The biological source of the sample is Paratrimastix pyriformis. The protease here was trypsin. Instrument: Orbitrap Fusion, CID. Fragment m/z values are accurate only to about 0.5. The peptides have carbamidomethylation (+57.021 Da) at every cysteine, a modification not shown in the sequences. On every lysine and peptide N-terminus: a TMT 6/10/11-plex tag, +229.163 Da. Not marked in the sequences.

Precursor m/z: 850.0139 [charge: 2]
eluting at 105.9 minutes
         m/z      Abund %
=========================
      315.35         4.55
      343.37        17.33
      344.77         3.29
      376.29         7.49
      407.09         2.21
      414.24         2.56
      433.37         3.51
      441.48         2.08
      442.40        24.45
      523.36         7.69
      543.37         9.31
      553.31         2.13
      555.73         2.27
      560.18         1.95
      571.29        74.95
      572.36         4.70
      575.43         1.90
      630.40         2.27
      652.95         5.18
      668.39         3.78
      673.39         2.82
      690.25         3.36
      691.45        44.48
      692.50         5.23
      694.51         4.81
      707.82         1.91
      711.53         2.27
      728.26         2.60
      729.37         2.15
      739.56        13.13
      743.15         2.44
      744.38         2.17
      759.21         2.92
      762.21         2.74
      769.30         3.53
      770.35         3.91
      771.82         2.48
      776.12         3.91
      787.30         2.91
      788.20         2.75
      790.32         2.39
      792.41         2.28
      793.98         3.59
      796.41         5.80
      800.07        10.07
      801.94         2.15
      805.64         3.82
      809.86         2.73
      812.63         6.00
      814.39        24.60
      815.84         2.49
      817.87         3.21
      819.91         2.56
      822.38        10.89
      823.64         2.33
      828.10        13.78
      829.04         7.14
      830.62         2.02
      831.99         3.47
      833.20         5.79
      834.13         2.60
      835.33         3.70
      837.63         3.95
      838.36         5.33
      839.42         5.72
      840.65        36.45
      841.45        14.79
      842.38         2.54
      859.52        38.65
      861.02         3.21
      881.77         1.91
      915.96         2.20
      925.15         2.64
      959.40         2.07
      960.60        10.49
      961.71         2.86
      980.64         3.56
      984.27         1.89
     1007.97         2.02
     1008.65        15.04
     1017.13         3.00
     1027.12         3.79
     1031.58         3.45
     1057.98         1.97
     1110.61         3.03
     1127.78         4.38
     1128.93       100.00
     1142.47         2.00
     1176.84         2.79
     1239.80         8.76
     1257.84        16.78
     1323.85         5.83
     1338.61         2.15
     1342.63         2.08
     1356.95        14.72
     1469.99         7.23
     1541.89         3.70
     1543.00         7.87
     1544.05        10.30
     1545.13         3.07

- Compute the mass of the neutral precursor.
  1698.013 Da [(m/z − 1.00728) × 2].

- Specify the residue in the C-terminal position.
  Lysine [K].

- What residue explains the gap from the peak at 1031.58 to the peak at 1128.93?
  gap=97.35; residue=proline (P); residue mass=97.05

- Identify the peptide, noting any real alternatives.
  LVEPATPAPAFK
Confidence in the match: high

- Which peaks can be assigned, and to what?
  315.35 a1
343.37 b1
376.29 y1
442.40 b2
523.36 y2
543.37 a3
571.29 b3
572.36 b3+i
668.39 b4
691.45 y4
692.50 y4+i
711.53 a5
739.56 b5
822.38 b6-H2O
840.65 b6
859.52 y6
960.60 y7
961.71 y7+i
1008.65 b8
1031.58 y8
1128.93 y9
1176.84 b10
1239.80 y10-H2O
1257.84 y10
1323.85 b11
1356.95 y11

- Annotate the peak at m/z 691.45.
  It is y4 at m/z 691.45: the last 4 residues (PAFK), charge 1+.

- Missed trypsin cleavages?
  Missed sites: 0.